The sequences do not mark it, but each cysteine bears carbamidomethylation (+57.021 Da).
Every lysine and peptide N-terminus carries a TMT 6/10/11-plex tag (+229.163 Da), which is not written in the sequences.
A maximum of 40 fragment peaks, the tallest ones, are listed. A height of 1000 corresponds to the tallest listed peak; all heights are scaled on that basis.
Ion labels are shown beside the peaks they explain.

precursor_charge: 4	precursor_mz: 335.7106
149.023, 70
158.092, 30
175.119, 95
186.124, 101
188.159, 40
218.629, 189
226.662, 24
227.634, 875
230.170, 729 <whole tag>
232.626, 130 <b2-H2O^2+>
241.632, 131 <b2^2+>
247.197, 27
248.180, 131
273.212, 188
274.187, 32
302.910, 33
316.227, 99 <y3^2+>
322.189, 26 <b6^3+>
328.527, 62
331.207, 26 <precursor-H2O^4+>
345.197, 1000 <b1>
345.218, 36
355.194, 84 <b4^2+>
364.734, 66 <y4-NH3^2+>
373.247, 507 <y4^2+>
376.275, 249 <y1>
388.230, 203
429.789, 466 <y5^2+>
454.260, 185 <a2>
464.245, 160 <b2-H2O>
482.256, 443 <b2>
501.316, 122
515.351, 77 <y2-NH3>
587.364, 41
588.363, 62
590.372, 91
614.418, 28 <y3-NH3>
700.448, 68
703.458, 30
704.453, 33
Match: DHLNVRK
Confidence: 99%
PTMs: only the fixed ones | Monoisotopic mass: 1338.8138 Da | Explained intensity: 63% | Cleavages seen: 5 of 6 | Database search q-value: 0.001 | Neutral mass: 1338.813 Da

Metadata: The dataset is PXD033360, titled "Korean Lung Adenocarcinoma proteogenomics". The biological source of the sample is Homo sapiens. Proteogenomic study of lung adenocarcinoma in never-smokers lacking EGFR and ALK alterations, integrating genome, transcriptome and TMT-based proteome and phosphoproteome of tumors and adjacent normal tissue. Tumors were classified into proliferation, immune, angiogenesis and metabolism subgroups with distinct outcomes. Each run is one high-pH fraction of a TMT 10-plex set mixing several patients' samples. Recorded for this sample: material: lung tissue; clinical group: never-smoker lung adenocarcinoma without EGFR or ALK alteration; extract: tryptic peptides, high-pH reversed-phase fraction, global proteome; fraction: 2. Peptides were produced with trypsin as the protease. The mass spectrometer used was Q Exactive, with HCD as the fragmentation method.